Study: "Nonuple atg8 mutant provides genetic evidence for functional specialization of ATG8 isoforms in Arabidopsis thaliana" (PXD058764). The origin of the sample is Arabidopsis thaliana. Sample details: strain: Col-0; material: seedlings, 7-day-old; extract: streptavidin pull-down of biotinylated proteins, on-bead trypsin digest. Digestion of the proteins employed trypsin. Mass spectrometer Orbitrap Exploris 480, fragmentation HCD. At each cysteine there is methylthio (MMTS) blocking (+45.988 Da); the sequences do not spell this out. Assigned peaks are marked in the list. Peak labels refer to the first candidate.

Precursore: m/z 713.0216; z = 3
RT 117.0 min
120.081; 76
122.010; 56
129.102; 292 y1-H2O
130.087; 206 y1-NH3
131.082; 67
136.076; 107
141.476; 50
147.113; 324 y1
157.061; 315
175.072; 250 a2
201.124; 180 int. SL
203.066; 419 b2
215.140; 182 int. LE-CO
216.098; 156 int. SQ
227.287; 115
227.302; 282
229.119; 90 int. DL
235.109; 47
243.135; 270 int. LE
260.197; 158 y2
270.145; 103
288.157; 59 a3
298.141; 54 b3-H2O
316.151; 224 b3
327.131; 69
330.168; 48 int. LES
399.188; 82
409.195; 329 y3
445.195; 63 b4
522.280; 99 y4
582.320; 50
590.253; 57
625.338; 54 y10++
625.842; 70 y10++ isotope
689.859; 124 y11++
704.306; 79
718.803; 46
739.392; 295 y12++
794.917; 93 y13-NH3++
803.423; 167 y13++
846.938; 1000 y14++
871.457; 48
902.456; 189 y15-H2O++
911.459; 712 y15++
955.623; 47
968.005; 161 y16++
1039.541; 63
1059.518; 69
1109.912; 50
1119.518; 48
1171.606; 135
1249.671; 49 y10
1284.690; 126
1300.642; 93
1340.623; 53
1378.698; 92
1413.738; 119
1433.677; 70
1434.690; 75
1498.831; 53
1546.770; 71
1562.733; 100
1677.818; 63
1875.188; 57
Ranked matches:
- SDLESQVESLREELICLK [high, 99%]
Chemical formula: C89H153N23O33S2 | Theoretical neutral mass: 2136.0443 Da | Precursor mass error: -0.6 ppm | Matched intensity: 68% | Cleavages seen: 11 of 17 | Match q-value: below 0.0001 | Observed mass: 2136.043 Da | Residues whose order the peaks leave open: S1-D2, S9-L14